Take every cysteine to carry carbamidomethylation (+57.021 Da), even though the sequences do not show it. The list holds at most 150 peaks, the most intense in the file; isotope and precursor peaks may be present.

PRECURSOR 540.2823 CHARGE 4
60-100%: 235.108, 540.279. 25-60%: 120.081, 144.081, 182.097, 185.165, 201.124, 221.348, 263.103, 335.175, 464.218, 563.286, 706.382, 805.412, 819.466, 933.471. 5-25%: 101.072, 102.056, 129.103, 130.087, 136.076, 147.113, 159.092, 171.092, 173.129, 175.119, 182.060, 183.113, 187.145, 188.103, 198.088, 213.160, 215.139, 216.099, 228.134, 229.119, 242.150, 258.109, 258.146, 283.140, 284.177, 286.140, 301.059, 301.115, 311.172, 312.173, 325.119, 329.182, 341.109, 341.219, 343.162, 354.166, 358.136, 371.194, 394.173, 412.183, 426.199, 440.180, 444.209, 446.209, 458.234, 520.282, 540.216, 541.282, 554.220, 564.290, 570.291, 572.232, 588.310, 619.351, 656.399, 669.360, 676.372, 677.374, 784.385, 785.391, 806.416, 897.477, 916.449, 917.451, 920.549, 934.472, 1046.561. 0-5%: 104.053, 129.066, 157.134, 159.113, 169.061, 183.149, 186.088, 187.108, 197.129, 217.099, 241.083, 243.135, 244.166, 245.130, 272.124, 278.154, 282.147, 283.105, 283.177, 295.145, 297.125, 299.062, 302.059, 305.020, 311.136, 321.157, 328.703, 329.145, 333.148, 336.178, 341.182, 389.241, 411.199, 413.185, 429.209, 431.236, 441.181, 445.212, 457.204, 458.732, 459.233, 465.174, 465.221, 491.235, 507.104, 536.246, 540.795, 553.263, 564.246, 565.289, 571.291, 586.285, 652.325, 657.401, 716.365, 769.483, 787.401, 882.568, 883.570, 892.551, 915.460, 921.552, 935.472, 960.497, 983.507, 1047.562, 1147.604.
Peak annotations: 101.072 is immonium Q, 102.056 is immonium E, 104.053 is immonium M, 129.103 is y1-H2O, 130.087 is y1-NH3, 147.113 is y1, 185.165 is a2, 213.160 is b2, 272.124 is internal DGV, 278.154 is y2, 282.147 is y5++, 286.140 is internal VEG, 301.115 is internal QGD, 311.172 is internal INT-H2O, 329.145 is internal GDGV, 329.182 is internal INT, 335.175 is y3, 336.178 is y3 isotope, 341.219 is b3, 343.162 is internal DIN, 358.136 is internal QGDG, 371.194 is internal LQE, 444.209 is internal DINT, 445.212 is internal DINT isotope, 446.209 is y4-H2O, 458.234 is y8-H2O++, 458.732 is y8-H2O++ isotope, 459.233 is y8-H2O++ 2nd isotope, 464.218 is y4, 465.221 is y4 isotope, 553.263 is b6-NH3, 563.286 is y5, 564.290 is y5 isotope, 565.289 is y5 2nd isotope, 570.291 is b6, 571.291 is b6 isotope, 669.360 is b7, 676.372 is y6, 677.374 is y6 isotope, 784.385 is b8, 785.391 is b8 isotope, 787.401 is y7-H2O, 805.412 is y7, 806.416 is y7 isotope, 897.477 is b9, 915.460 is y8-H2O, 916.449 is y8-NH3, 917.451 is y8-NH3 isotope, 933.471 is y8, 934.472 is y8 isotope, 935.472 is y8 2nd isotope, 1046.561 is y9, 1047.562 is y9 isotope, 1147.604 is y10
Sequence: VIQGDGVDINTLQEIVEGMK
P(correct): 99%
Modified residues: none | Elemental formula: C92H156N24O33S | Theoretical neutral mass: 2157.0987 Da | Bonds covered: 16 of 19 | Protein: Nicotinamide phosphoribosyltransferase (NAMPT, P43490) | Protein's organism: Homo sapiens | Precursor neutral mass: 2157.100 Da | Order taken from the database: V1-I2, G4-G6

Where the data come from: Source organism: Homo sapiens. The sample: material: kidney tissue; method: LC-MS/MS, Q Exactive HF. Cleavage enzyme: trypsin. Fragment ions were generated by HCD.